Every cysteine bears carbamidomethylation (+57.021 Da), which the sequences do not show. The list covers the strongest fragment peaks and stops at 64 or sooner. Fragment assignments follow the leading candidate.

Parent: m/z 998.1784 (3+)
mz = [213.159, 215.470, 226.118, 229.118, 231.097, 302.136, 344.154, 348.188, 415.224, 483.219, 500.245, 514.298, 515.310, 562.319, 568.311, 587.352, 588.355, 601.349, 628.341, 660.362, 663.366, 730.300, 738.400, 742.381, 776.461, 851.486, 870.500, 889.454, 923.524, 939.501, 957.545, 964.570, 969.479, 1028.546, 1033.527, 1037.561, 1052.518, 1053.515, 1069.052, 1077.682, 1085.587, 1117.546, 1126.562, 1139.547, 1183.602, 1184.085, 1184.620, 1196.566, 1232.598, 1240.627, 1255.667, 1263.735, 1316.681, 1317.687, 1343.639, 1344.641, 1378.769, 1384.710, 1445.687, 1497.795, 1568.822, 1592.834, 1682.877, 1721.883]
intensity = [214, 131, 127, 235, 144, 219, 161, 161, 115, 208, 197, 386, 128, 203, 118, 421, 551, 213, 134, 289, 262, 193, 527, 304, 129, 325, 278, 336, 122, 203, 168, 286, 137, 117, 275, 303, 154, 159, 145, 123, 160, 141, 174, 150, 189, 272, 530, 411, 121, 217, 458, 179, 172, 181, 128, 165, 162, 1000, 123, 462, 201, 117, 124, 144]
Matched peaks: 738.400 y6 | 851.486 y7 | 964.570 y8 | 1033.527 y18 2+ | 302.136 internal TEA | 213.159 b2 | 601.349 y5 | 939.501 y16 2+ | 1183.602 y21 2+ | 1263.735 y10 | 1344.641 b25-NH3 2+ | 1378.769 y11 | 1069.052 y19 2+ | 1721.883 y14 | 1117.546 y20-NH3 2+ | 1592.834 y13
Ranking:
1. VLTEALDNAGMGVEDVDWLLLHQANIR, probability 98%
Chemical formula: C131H210N36O42S
Error: +0.3 ppm
Share of listed intensity explained: 24%
Backbone bonds with an ion: 13 of 26
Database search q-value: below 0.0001
Protein match: beta-ketoacyl-[acyl-carrier-protein] synthase III (KAS, D8LRQ3)
Position in protein: 306-332
Neutral mass: 2991.513 Da
Order not shown by the fragments: V1-L2, T3-L6, D7-N8, G10-M11, G12-V13, D15-V16, W18-L19, Q23-R27
Apparently also in the isolation window: VEEADWPDSLEEM[Oxidation]TFGSYFNNPIER, charge 3, m/z 997.77; its peaks: 229.118 b2 | 514.298 y4 | 628.341 y5 | 730.300 b6 | 742.381 y6 | 889.454 y7 | 1052.518 y8 | 1139.547 y9 | 1196.566 y10 | 1343.639 y11

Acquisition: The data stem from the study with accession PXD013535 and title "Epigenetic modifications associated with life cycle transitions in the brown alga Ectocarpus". The sample was prepared from Ectocarpus siliculosus. Recorded for this sample: strain: Ec32; material: histones from isolated nuclei; extract: acid-extracted histones, SDS-PAGE gel band, protease digest. Enzyme: trypsin. Acquisition: HCD on Q Exactive HF-X.